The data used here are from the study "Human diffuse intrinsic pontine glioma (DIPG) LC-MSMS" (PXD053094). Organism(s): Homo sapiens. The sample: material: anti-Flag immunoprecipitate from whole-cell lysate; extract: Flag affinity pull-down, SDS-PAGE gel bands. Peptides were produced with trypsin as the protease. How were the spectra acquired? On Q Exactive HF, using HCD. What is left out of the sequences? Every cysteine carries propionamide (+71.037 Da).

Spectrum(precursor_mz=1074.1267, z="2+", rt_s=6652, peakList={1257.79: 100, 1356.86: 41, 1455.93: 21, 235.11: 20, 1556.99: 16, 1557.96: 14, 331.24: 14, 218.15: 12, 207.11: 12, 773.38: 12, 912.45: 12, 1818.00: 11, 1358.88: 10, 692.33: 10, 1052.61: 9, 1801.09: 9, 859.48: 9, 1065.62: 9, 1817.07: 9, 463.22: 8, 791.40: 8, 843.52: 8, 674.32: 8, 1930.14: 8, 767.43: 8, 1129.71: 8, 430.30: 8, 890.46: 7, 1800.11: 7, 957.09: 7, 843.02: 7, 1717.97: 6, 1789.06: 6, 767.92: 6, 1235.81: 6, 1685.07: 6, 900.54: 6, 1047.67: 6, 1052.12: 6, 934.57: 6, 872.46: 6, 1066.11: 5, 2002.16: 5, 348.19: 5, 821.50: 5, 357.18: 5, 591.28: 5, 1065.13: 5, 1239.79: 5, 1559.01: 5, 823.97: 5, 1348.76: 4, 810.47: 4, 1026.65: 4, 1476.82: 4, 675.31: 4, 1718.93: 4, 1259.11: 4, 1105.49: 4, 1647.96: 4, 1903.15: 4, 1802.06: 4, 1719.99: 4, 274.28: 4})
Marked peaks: none
Match: unassigned
Observed mass: 2146.239 Da